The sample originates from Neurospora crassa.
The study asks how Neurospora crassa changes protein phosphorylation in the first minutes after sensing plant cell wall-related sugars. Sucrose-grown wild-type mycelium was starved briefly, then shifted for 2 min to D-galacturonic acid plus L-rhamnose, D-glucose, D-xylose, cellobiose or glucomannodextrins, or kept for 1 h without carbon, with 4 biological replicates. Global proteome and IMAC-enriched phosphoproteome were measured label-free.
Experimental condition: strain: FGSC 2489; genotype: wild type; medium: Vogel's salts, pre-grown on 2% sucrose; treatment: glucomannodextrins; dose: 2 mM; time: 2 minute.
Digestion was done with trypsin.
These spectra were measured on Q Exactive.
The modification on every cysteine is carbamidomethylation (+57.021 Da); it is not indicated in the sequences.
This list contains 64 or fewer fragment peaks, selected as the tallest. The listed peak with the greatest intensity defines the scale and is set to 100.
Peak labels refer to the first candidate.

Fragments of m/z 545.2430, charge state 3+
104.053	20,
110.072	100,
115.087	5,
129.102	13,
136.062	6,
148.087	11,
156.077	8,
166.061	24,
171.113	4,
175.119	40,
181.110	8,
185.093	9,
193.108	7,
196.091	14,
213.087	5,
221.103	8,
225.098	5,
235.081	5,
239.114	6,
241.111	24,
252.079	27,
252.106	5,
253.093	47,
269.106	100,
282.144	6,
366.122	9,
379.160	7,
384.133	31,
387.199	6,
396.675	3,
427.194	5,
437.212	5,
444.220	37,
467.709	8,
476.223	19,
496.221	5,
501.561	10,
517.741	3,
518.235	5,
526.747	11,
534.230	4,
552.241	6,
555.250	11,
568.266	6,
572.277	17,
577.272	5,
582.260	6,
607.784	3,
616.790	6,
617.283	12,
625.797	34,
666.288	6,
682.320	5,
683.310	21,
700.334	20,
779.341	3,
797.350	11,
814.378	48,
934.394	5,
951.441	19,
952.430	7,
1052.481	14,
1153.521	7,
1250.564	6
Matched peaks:
  175.119 y1+
  387.199 y3+
  444.220 y4+
  572.277 y5+
  700.334 y6+
  814.378 y7+
  951.441 y8+
  476.223 y8++
  1052.481 y9+
  526.747 y9++
  1153.521 y10+
  577.272 y10++
  625.797 y11++
  683.310 y12++
  501.561 y13+++
  269.106 b2+
  384.133 b3+
  934.394 b8+
  427.194 y4-NH3+
  555.250 y5-NH3+
  682.320 y6-H2O+
  797.350 y7-NH3+
  467.709 y8-NH3++
  517.741 y9-H2O++
  518.235 y9-NH3++
  568.266 y10-H2O++
  616.790 y11-H2O++
  617.283 y11-NH3++
  366.122 b3-H2O+
  241.111 a2+
  185.093 internal-DP-CO
  213.087 internal-DP
  221.103 internal-TH-H2O
  225.098 internal-HD-CO
  239.114 internal-TH
  253.093 internal-HD
  437.212 internal-PTTH
  104.053 imm(M)
  110.072 imm(H)
Candidate: MHDPTTHNQQGPDR
Assignment confidence: secure
Next best: none
Elemental formula: C65H100N24O24S; Monoisotopic mass: 1632.7063 Da; Share of listed intensity explained: 79%; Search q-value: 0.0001; Source protein: peptide-methionine (S)-S-oxide reductase (NCU10029, Q7S0E9); Species: Neurospora crassa; Stretches of unproven order: P12-D13